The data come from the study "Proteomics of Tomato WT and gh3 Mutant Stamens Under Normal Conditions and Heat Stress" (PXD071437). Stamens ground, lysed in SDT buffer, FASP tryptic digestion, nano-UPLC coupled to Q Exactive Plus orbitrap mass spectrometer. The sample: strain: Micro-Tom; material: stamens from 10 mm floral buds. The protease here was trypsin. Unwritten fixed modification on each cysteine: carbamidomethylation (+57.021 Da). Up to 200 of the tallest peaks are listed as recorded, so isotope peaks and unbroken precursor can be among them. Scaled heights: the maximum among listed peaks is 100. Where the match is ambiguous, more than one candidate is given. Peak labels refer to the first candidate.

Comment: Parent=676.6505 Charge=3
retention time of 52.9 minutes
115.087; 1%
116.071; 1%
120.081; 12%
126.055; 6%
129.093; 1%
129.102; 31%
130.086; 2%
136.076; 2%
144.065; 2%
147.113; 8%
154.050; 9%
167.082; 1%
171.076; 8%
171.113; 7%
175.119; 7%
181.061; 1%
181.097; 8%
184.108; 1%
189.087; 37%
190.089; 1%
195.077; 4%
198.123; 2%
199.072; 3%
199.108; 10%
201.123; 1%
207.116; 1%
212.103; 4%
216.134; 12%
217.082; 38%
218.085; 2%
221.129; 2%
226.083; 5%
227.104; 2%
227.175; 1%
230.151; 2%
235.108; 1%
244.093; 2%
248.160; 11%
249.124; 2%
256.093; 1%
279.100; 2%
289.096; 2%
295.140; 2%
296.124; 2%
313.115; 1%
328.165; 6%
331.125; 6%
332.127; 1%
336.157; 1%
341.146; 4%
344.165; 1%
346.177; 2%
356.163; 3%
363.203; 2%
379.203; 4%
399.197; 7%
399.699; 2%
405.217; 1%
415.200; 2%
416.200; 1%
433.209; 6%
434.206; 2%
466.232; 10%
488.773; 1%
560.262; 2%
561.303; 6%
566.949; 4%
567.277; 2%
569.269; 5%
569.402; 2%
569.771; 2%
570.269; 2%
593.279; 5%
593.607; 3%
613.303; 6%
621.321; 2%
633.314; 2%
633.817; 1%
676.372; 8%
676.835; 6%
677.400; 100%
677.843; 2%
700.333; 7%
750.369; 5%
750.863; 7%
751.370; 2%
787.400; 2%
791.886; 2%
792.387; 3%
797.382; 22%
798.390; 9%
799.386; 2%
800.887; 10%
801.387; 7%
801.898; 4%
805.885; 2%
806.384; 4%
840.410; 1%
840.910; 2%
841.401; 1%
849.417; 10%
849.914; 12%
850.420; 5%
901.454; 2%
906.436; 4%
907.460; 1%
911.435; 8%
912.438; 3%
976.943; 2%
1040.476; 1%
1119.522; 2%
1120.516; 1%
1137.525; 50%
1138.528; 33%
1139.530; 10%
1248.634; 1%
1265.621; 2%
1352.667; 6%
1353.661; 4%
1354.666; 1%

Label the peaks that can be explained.
116.071  y2-17^2
120.081  F immonium
129.102  y1-18
130.086  y1-17
147.113  y1
171.113  internal PT-28
181.097  y3-18^2
184.108  internal NP-28
189.087  a2
190.089  a2 13C
198.123  internal SK-18
199.072  b2-18
199.108  internal PT
212.103  internal NP
216.134  internal SK
217.082  b2
218.085  b2 13C
221.129  internal TF-28
226.083  internal EN-18
227.104  internal PE
230.151  y2-18
235.108  internal FS
244.093  internal EN
248.160  y2
249.124  internal TF
313.115  b3-18
328.165  internal PTF-18
331.125  b3
332.127  b3 13C
336.157  internal TFS
341.146  internal ENP
346.177  internal PTF
363.203  internal FSK
379.203  y3
399.197  y7^2
399.699  y7^2 13C
433.209  internal PTFS
466.232  y4
560.262  y10-18^2
561.303  internal PTFSK
569.269  y10^2
569.771  y10^2 13C
570.269  y10^2 13C2
613.303  y5
633.314  y11^2
633.817  y11^2 13C
700.333  y6
750.369  y13^2
791.886  y14-18^2
792.387  y14-18^2 13C
797.382  y7
798.390  y7 13C
800.887  y14^2
801.387  y14^2 13C
840.410  y15-18^2
840.910  y15-17^2
849.417  y15^2
849.914  y15^2 13C
850.420  y15^2 13C2
906.436  y16^2
911.435  y8
912.438  y8 13C
1040.476  y9
1119.522  y10-18
1137.525  y10
1138.528  y10 13C
1139.530  y10 13C2
1265.621  y11
1352.667  y12
1353.661  y12 13C
1354.666  y12 13C2

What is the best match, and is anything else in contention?
SENPTFSKPENPSFSMTK
Confidence: 99%